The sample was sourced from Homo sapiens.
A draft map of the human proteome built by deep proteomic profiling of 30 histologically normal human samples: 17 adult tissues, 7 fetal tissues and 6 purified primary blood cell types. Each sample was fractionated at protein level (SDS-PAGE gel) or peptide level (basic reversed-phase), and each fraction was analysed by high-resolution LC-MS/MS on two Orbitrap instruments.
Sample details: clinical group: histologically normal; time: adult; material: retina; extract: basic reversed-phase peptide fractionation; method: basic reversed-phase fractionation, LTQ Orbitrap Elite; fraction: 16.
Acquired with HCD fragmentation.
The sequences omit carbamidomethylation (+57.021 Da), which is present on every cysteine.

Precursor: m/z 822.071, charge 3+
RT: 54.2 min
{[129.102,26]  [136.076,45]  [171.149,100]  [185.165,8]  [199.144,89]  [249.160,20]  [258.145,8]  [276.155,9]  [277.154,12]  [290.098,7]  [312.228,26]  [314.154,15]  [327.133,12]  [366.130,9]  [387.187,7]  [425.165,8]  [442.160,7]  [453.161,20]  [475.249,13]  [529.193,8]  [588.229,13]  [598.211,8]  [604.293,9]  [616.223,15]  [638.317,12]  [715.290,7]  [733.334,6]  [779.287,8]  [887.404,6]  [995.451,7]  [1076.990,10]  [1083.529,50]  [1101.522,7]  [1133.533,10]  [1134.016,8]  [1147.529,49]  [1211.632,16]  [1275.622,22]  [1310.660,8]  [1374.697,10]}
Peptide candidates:
* VVLYSSDYYVKPVAM[+15.9949]EEAQEK	0.99
Modified residues: oxidation on M15; Bond coverage: 10 of 20; Protein match: S-arrestin (SAG, P10523); Protein positions: 251-271; Species: Homo sapiens; Residues whose order the peaks leave open: S5-Y9, P12-M15, A18-Q19, E20-K21
Ions assigned: {"y2": 276.155, "y4": 475.249, "y5": 604.293, "y6": 733.334, "y10": 1147.529, "y11": 1275.622, "y11++": 638.317, "y12": 1374.697, "y17++": 995.451, "y18++": 1076.990, "y19++": 1133.533, "b2": 199.144, "b3": 312.228, "y1-H2O": 129.102, "y2-H2O": 258.145, "y3-NH3": 387.187, "y8-CH4SO": 887.404, "y10-CH4SO": 1083.529, "y11-CH4SO": 1211.632, "a2": 171.149, "int(LY-CO)": 249.160, "int(LY)": 277.154, "int(SSD)": 290.098, "int(YY)": 327.133, "int(SDY)": 366.130, "int(DYY)": 442.160, "int(YSSD)": 453.161, "int(SDYY)": 529.193, "imm Y": 136.076}